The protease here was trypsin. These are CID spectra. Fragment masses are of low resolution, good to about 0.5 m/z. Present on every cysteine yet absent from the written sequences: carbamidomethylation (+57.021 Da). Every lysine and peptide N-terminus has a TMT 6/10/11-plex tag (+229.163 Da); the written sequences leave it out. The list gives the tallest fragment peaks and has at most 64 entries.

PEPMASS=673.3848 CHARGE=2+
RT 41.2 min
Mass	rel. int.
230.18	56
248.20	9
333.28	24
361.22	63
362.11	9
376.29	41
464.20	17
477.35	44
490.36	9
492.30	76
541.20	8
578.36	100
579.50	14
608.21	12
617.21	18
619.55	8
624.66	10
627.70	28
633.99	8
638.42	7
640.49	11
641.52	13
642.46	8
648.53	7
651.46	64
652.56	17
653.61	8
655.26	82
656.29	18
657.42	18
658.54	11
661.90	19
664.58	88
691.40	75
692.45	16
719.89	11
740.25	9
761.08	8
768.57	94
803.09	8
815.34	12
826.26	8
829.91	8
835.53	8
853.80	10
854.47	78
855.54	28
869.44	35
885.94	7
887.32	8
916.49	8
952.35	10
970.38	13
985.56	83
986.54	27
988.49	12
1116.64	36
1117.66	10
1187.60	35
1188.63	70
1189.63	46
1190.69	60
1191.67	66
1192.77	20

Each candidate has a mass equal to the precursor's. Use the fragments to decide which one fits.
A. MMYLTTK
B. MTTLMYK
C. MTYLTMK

A
Matches among the b and y ions: 12 for A, 4 for B and 5 for C.

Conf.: high
Peak identities: y1 at 376.29, y2 at 477.35, y3 at 578.36, y4 at 691.40, y5 at 854.47, y6 at 985.56, b1 at 361.22, b2 at 492.30, b3 at 655.26, b5 at 869.44, b6 at 970.38, a1 at 333.28, a2 at 464.20, p-H2O++ at 664.58, b1 M+1 at 362.11, y3 M+1 at 579.50, b3 M+1 at 656.29, y4 M+1 at 692.45, y5 M+1 at 855.54, y6 M+1 at 986.54